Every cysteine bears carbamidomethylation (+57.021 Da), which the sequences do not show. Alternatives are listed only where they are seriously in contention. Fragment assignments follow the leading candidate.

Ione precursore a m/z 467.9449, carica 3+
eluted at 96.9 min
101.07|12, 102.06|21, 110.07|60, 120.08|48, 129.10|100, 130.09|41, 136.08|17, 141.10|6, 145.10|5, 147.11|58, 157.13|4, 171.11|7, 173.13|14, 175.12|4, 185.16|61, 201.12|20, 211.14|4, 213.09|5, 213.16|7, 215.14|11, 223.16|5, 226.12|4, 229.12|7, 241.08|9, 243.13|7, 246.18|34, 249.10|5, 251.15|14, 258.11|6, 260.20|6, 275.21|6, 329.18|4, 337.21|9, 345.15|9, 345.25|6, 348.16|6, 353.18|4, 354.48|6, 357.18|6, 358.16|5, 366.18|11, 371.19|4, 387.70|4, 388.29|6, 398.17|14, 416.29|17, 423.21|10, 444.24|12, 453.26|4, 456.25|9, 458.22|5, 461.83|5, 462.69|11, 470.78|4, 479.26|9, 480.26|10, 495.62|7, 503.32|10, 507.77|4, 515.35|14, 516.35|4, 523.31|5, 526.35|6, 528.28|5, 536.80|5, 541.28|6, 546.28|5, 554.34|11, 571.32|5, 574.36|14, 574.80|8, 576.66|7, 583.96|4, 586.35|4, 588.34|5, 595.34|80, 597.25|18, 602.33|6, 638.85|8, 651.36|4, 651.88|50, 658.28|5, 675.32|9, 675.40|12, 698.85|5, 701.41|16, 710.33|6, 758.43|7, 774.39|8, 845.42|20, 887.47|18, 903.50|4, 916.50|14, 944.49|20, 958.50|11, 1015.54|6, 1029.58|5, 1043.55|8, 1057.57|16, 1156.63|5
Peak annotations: y(1)+ +K 147.11, y(2)+ +V 246.18, y(3)+ +V 345.25, y(3)++ 173.13, y(4)+ +A 416.29, y(5)+ +V 515.35, y(12)++ 595.34, y(13)++ +I 651.88, b(2)+ +VI 213.16, b(6)+ 554.34, b(7)+ +F 701.41, b(8)+ +G 758.43, b(9)+ +E 887.47, b(9)++ 444.24, b(11)+ +VA 1057.57, y(1)-H2O+ 129.10, y(1)-NH3+ 130.09, y(10)-NH3++ 480.26, a(2)+ 185.16, a(6)+ 526.35, a(11)+ 1029.58, int. IG 171.11, int. EV-CO 201.12, int. EV 229.12, int. GEVA 357.18, immonium E 102.06, immonium F 120.08
Best candidate: VIGRGAFGEVAVVK [99%]
Modified residues: none; Elemental formula: C64H108N18O17; Monoisotopic mass: 1400.8140 Da; Precursor error: -0.8 ppm; Share of listed intensity explained: 54%; Backbone bonds with an ion: 10 of 13; Measured neutral mass: 1400.813 Da; Order taken from the database: G3-A6

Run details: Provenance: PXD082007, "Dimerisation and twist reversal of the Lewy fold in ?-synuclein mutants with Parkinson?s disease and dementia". The sample comes from Homo sapiens. Sample details: material: brain; extract: sarkosyl-insoluble fraction; clinical group: Parkinson's disease; method: label-free LC-MS/MS, Q Exactive Plus. Cleavage enzyme: trypsin. Fragmentation was done with HCD.